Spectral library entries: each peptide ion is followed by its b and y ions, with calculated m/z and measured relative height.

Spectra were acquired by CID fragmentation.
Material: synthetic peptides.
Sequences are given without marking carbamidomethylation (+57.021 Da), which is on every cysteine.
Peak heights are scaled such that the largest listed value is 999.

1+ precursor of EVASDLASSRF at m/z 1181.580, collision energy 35
387.187	8	b4
409.219	17	y3
496.251	25	y4
502.214	8	b5
567.289	31	y5
615.298	22	b6
680.373	999	y6
686.336	21	b7
773.368	8	b8
795.400	48	y7
860.400	9	b9
882.432	26	y8
953.469	51	y9
1016.501	561	b10
1052.537	283	y10

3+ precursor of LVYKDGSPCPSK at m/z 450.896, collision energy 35
147.113	5	y1
166.102	1	y3^2
213.160	168	b2
234.145	3	y2
246.118	1	y4^2
294.644	154	y5^2
310.176	2	b5^2
331.198	51	y3
338.160	6	y6^2
338.687	6	b6^2
376.223	6	b3
382.203	61	b7^2
424.184	7	y8^2
430.729	16	b8^2
488.232	21	y9^2
491.228	15	y4
504.318	2	b4
510.745	13	b9^2
559.271	8	b10^2
569.763	999	y10^2
588.281	111	y5
602.787	12	b11^2
619.298	91	y11^2
619.345	91	b5
675.313	10	y6
676.366	9	b6
732.334	6	y7
763.398	55	b7
847.361	20	y8
860.451	1	b8
975.456	1	y9
1020.482	1	b9

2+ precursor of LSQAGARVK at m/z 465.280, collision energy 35
147.113	52	y1
201.123	212	b2
237.163	22	y4^2
246.181	129	y2
301.193	86	y6^2
329.182	145	b3
365.222	423	y7^2
392.227	128	b8^2
400.219	367	b4
402.282	295	y3
408.738	999	y8^2
473.319	173	y4
528.278	105	b6
530.341	648	y5
601.378	790	y6
684.379	157	b7
729.437	219	y7
783.447	223	b8
816.469	122	y8

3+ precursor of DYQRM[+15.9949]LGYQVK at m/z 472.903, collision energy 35
147.113	44	y1
246.181	28	y2
269.155	10	y4^2
279.098	167	b2
282.132	35	b4^2
297.666	17	y5^2
354.208	37	y6^2
355.650	166	b5^2
374.240	48	y3
407.156	50	b3
412.192	276	b6^2
427.726	57	y7^2
440.703	266	b7^2
522.234	68	b8^2
537.303	309	y4
563.257	48	b4
569.805	999	y9^2
586.264	127	b9^2
594.325	791	y5
635.798	155	b10^2
651.337	37	y10^2
707.409	126	y6
710.293	79	b5
823.377	6	b6
854.444	16	y7
880.398	7	b7
1010.545	2	y8
1043.462	2	b8
1138.604	1	y9
1171.520	1	b9

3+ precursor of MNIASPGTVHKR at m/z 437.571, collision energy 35
152.111	1	y2^2
175.119	45	y1
220.640	14	y3^2
246.091	429	b2
270.174	9	y4^2
303.214	29	y2
320.698	10	y5^2
349.209	26	y6^2
359.175	230	b3
397.735	304	y7^2
430.212	28	b4
440.273	9	y3
441.251	104	y8^2
476.770	933	y9^2
504.750	14	b10^2
517.244	21	b5
533.312	999	y10^2
539.341	34	y4
568.798	13	b11^2
590.333	971	y11^2
614.297	6	b6
640.389	22	y5
671.318	8	b7
697.410	25	y6
772.366	4	b8
794.463	13	y7
871.434	1	b9
881.495	3	y8
952.532	2	y9

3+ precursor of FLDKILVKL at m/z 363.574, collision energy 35
132.102	14	y1
180.136	2	y3^2
236.678	53	y4^2
252.644	9	b4^2
260.197	39	y2
261.160	123	b2
293.220	61	y5^2
309.186	28	b5^2
357.268	119	y6^2
359.265	19	y3
376.187	19	b3
414.781	999	y7^2
415.263	999	b7^2
471.323	500	y8^2
472.349	187	y4
504.282	56	b4
585.433	23	y5
617.366	50	b5
713.528	1	y6
730.450	4	b6
829.518	6	b7

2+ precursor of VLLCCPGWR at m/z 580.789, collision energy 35
175.119	22	y1
213.160	163	b2
258.140	4	y4^2
326.244	86	b3
338.155	6	y5^2
361.198	29	y2
418.171	84	y6^2
418.220	84	y3
474.713	999	y7^2
486.274	99	b4
515.273	354	y4
531.255	187	y8^2
646.305	110	b5
675.303	440	y5
743.358	14	b6
800.379	19	b7
835.334	596	y6
948.418	557	y7
986.459	67	b8
1061.502	7	y8

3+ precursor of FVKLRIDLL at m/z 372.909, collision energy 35
132.102	63	y1
188.123	1	b3^2
245.186	10	y2
247.144	26	b2
315.203	2	y5^2
322.716	6	b5^2
360.213	2	y3
379.258	3	b6^2
435.792	26	y7^2
436.771	56	b7^2
473.297	1	y4
485.326	10	y8^2
488.323	1	b4
493.313	999	b8^2
629.398	1	y5
644.424	1	b5
742.482	1	y6
757.508	1	b6
872.535	1	b7